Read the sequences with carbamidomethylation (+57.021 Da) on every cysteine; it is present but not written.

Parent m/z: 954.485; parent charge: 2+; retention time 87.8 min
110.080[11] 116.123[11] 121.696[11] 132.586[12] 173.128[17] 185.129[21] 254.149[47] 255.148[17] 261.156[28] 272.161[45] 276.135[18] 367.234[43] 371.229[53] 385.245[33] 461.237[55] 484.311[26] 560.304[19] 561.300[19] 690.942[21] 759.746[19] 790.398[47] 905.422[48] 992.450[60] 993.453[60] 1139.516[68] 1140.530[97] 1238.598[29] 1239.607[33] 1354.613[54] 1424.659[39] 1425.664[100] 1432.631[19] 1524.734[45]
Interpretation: IASLVADVFSN(deam)TEVAENK
Posterior probability: 0.99
Modifications: deamidation on N11
Calculated monoisotopic mass: 1906.9524 Da
Intensity explained: 62%
Cleavages seen: 12 of 17
From protein: NAD(P)-binding domain-containing protein (KIW84_075688, A0A9D4ZZT6)
Protein positions: 312-329
Precursor neutral mass: 1906.955 Da
Stretches of unproven order: I1-A2, A6-D7, T12-E13, A15-E16, N17-K18
Fragment assignments:
* 185.129 = b2
* 254.149 = b3-H2O
* 261.156 = y2
* 272.161 = b3
* 367.234 = b4-H2O
* 371.229 = internal ASLV
* 385.245 = b4
* 461.237 = y4
* 484.311 = b5
* 560.304 = y5
* 790.398 = y7
* 905.422 = y8
* 992.450 = y9
* 993.453 = y9 isotope
* 1139.516 = y10
* 1238.598 = y11
* 1239.607 = y11 isotope
* 1424.659 = y13

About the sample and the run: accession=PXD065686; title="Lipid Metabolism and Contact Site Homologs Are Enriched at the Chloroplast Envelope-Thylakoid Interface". The material is from Lathyrus oleraceus. Sample conditions: material: chloroplast membrane fraction; extract: sucrose gradient membrane fraction, in-gel tryptic digest. Enzyme: trypsin. Instrument for these spectra: Orbitrap Eclipse.